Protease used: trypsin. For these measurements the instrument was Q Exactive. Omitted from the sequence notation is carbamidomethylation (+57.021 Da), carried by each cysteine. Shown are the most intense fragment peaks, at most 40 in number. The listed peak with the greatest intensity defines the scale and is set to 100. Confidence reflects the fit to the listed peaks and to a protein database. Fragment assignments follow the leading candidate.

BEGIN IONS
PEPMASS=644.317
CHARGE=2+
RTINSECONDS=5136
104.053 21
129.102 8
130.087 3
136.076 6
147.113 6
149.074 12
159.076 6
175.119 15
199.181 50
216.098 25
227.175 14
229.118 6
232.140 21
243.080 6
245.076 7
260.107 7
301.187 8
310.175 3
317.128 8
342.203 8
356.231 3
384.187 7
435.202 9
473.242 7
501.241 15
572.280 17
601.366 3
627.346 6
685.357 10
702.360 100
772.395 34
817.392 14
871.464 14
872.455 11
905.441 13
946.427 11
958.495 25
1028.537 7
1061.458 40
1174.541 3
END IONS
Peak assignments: y1 +R (175.12); y3 +ME (435.20); y6 +PAV (702.36); y7 +D (817.39); y8 +E (946.43); y9 +D (1061.46); y10 +L (1174.54); b2 +LL (227.18); b3 +D (342.20); a2 (199.18); int. LD (229.12); int. DE (245.08); M immonium (104.05)
Assignment: LLDEDPAVMER
Match probability: 0.99
Calculated monoisotopic mass: 1286.6177 Da; Bond coverage: 7 of 10; Source protein: Dynamin-related protein (SHCRBa_165_I15_R_180, A0A059Q333)
Probable second peptide in the scan: TGGLSVSLAGPDGR [z=2] - b2 (159.08); b3 (216.10); y2 (232.14); y5 (501.24); y6 (572.28); y8 (772.40); y9 (871.46); y10 (958.50)